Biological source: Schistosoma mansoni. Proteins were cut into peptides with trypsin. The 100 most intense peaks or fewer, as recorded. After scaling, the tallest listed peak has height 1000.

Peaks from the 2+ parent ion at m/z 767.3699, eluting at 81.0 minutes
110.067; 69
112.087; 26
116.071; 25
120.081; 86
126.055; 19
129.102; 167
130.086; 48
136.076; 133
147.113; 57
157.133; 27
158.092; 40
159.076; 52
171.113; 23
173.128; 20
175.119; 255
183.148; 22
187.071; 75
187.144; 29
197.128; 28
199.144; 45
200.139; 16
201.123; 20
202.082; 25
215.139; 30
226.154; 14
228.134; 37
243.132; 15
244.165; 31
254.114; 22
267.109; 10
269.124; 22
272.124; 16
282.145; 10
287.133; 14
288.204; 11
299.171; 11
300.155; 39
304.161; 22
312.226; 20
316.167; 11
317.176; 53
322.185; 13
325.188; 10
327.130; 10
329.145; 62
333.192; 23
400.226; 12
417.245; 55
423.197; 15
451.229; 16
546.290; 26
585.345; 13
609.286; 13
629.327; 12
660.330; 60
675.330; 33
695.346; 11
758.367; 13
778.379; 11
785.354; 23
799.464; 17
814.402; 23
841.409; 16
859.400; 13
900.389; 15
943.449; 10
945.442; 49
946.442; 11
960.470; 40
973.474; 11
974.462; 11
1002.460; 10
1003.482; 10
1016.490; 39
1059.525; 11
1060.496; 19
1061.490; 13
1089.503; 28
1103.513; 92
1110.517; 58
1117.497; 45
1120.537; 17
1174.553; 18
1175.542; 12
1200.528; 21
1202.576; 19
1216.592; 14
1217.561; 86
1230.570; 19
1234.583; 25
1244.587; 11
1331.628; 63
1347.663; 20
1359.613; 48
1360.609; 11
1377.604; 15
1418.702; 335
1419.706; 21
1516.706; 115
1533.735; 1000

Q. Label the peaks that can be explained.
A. y1 +R = 175.119 | y2 +E = 304.161 | y3 +L = 417.245 | y4 +E = 546.290 | y5 +E = 675.330 | y9 = 1120.537 | y10 +N = 1234.583 | y11 +L = 1347.663 | y12 +A = 1418.702 | b2 +DA = 187.071 | b3 +L = 300.155 | b8 = 859.400 | b10 +EE = 1117.497 | b11 +L = 1230.570 | b12 +E = 1359.613 | y1-NH3 = 158.092 | y2-NH3 = 287.133 | y6-NH3 = 814.402 | y7-NH3 = 945.442 | y8-NH3 = 1016.490 | y9-NH3 = 1103.513 | y10-NH3 = 1217.561 | y10-NH3^2 = 609.286 | b3-H2O = 282.145 | a2 = 159.076 | a10 = 1089.503 | a11 = 1202.576 | a12 = 1331.628 | precursor-H2O^2 = 758.367 | precursor = 1533.735 | int ALN = 299.171 | immonium R-NH3 = 112.087 | y7-NH3 13C = 946.442 | b12 13C = 1360.609 | y12 13C = 1419.706

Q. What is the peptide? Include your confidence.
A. {"DALNSAMREELER": "99%"}

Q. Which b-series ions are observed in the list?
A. b2, b3, b8, b10, b11 and b12.

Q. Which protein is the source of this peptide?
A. Pyruvate dehydrogenase E1 component subunit beta (A0A3Q0KBK2), residues 38 to 50.